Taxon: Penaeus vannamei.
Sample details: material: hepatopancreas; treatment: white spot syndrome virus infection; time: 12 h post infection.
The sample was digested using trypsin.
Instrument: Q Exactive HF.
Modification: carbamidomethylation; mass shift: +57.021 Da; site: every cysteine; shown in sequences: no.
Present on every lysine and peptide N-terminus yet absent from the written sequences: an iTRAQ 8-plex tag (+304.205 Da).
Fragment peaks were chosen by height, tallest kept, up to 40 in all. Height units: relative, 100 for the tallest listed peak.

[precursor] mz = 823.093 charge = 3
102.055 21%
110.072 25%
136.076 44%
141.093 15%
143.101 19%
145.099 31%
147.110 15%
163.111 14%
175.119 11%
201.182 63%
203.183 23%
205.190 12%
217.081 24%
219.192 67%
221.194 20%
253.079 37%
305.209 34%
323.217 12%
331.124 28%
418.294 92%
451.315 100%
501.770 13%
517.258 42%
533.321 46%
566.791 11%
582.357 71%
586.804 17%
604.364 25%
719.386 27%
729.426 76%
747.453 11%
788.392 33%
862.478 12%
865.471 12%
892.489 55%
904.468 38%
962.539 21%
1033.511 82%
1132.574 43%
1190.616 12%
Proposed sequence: IN[+0.9840]ADGQEVSENLYFMK
Probability correct: 99%
Modified residues: deamidation on N2
Chemical formula: C95[13C]14H171N25[15N]2O35S
Intensity explained: 57%
Backbone bonds with an ion: 11 of 15
Organism: Penaeus vannamei
Measured neutral mass: 2466.257 Da
Stretches of unproven order: G5-Q6, S9-L12
What each peak is: 451.315 y1, 582.357 y2, 729.426 y3, 892.489 y4, 418.294 b1, 533.321 b2, 604.364 b3, 719.386 b4, 904.468 b6, 1033.511 b7, 1132.574 b8, 217.081 SE internal, 331.124 SEN internal, 102.055 E immonium, 136.076 Y immonium